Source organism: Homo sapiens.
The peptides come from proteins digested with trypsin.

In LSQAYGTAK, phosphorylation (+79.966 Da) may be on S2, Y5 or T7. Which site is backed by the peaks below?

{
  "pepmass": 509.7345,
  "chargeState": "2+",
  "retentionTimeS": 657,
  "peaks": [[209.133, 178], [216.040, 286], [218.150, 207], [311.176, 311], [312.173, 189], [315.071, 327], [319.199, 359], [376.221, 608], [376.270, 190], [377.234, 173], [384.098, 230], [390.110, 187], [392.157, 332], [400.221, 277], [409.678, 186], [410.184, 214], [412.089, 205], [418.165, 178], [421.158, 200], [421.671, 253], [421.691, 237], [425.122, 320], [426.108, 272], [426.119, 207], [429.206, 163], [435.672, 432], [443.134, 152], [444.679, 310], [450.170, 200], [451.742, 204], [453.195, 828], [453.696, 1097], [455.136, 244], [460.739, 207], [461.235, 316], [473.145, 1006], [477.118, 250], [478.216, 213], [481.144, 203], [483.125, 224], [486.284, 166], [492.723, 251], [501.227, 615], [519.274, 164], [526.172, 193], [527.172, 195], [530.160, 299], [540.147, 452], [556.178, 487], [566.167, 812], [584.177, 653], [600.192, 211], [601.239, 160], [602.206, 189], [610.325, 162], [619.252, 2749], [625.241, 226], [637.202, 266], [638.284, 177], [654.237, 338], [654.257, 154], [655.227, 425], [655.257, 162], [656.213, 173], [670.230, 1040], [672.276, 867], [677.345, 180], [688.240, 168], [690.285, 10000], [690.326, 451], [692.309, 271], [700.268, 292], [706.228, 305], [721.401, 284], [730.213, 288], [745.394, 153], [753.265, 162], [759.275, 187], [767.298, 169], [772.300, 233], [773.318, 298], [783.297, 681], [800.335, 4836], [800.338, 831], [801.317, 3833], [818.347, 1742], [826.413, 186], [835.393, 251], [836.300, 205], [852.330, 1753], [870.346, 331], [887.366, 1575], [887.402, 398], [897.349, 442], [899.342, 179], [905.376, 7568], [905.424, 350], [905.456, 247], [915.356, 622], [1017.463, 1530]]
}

Modification site Y5, peptide LSQAY[+79.9663]GTAK. There is a fit between y3 at 319.199, y4 at 376.221 and b6 at 700.268 and Y5, and none between y3 at 319.199, y4 at 376.221 and b6 at 700.268 and T7. The ions y5 at 619.252, y6 at 690.285 and y7 at 818.347 fit Y5 and not S2.

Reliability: secure, 99%
Marked peaks: y6 = 690.285 | y8 = 905.376 | y7-H2O = 800.335 | b7 = 801.317 | y5 = 619.252 | y7 = 818.347 | y8-H2O = 887.366 | int(AY[+79.9663]GT) = 473.145 | y6-H2O = 672.276 | y8²⁺ = 453.195 | precursor-NH3²⁺ = 501.227 | y4 = 376.221 | y3 = 319.199 | b3-H2O = 311.176 | y8-NH3²⁺ = 444.679 | b6 = 700.268 | b4 = 400.221 | b5-H2O = 625.241 | y2 = 218.150 | y7²⁺ = 409.678 | y5-H2O = 601.239 | int(QAY[+79.9663]) = 443.134